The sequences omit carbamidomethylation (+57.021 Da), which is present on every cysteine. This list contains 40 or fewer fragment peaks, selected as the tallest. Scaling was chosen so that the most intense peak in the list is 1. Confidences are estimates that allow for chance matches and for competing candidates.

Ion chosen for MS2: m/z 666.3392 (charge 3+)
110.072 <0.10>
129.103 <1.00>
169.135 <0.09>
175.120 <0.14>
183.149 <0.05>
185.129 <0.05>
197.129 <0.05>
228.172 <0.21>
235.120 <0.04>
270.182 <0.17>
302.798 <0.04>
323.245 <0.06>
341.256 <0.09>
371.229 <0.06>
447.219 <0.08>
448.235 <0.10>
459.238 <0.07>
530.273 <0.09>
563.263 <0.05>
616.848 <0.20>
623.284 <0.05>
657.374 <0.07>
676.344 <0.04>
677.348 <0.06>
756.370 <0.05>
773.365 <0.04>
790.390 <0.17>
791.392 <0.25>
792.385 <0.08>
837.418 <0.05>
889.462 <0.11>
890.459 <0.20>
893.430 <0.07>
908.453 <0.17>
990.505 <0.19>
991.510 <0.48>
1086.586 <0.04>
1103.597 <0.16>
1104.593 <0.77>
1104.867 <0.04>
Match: (-17.03)-QLPHAPEHPVATLSTMER
Posterior probability: 90%
PTMs: cyclisation to pyroglutamate on the N-terminus
Theoretical neutral mass: 1995.9836 Da
Precursor error: +6.1 ppm
Intensity explained: 19%
Bond coverage: 8 of 17
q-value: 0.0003
What each peak is: 110.072 Imm-H | 175.120 y1 | 197.129 a2 | 447.219 b8 2+ | 459.238 b4 | 530.273 b5 | 623.284 y5 | 756.370 b7 | 837.418 y7 | 893.430 b8 | 908.453 y8 | 990.505 y9-NH3
Likely interfering peptide: VKLTVNLDCIR, 2+, precursor 665.88. Ions: 228.172 b2 | 341.256 b3 | 448.235 y3 | 563.263 y4 | 676.344 y5 | 790.390 y6 | 889.462 y7 | 1103.597 y9

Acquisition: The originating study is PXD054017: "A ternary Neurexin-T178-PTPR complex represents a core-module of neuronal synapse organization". The study covers Mus musculus and Rattus norvegicus. Proteolysis: trypsin. Spectra were acquired by HCD fragmentation.